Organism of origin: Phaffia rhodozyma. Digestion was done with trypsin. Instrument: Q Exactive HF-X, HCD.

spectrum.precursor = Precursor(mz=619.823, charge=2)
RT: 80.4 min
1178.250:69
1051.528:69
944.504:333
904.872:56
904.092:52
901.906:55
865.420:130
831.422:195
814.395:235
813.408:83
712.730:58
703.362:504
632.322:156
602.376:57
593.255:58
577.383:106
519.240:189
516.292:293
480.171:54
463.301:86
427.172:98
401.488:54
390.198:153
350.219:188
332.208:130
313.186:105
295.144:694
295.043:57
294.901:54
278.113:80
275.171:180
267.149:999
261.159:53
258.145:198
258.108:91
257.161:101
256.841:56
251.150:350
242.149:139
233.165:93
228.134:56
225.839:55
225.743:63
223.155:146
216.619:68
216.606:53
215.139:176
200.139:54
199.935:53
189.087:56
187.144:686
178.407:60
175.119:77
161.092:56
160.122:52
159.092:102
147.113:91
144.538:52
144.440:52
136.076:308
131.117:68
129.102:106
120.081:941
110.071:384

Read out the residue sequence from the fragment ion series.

The precursor ion at m/z 619.823 carries charge 2+, so its neutral mass is 1237.631 Da.

From the C-terminus, the y series, with water plus one proton (19.018) as its origin:
y1 147.113: +128.095 = K
y2 275.171: +128.058 = Q
y3 390.198: +115.027 = D
y4 519.240: +129.042 = E
y5 632.322: +113.082 = L/I
y6 703.362: +71.040 = A
y7 831.422: +128.060 = Q
y8 944.504: +113.082 = L/I
Last y ion to MH+: 294.13 = maybe F + F

Result: {294.13}LQALEDQK, incomplete where a mass is shown. Leu and Ile weigh the same, so both are written L.

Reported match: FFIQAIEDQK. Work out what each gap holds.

294.13 Da is FF, whose residues add up to 294.137.
The whole peptide comes to 1237.634 Da, against 1237.631 measured.

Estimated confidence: 99%
What each peak is:
mz,ion
147.113,y1
275.171,y2
390.198,y3
519.240,y4
632.322,y5
703.362,y6
831.422,y7
944.504,y8
295.144,b2
129.102,y1-H2O
257.161,y2-H2O
258.145,y2-NH3
813.408,y7-H2O
814.395,y7-NH3
267.149,a2
233.165,int(FI-CO)
242.149,int(IQ)
261.159,int(FI)
313.186,int(IQA)
120.081,Imm-F